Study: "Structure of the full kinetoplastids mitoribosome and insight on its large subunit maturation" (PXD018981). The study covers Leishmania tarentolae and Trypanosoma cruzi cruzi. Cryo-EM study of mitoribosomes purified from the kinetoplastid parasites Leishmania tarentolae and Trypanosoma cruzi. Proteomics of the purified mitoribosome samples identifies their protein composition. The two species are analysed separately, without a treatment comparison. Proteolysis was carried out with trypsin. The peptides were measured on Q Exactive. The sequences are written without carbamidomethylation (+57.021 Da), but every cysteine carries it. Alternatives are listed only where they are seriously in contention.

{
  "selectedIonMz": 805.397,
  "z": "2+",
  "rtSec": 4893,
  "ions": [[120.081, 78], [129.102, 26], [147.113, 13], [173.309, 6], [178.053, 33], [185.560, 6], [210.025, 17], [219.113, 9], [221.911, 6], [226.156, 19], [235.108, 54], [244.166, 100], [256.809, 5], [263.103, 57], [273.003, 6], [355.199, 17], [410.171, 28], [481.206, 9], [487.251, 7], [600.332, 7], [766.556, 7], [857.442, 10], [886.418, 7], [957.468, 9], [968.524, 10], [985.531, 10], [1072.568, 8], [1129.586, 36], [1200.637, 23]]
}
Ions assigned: y1 +K 147.113, y2 +P 244.166, y4 +NE 487.251, y5 +L 600.332, y7 +EQ 857.442, y8 +K 985.531, y9 +S 1072.568, y10 +G 1129.586, b2 +DF 263.103, b3 +F 410.171, b4 +A 481.206, y1-H2O 129.102, y2-H2O 226.156, y3-H2O 355.199, a2 235.108, int. FA 219.113, imm F 120.081
Rank 1: DFFAGSKEQLNEPK, probability 99%
Molecular formula: C72H108N18O24
Bonds covered: 10 of 13
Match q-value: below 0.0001
Precursor neutral mass: 1608.779 Da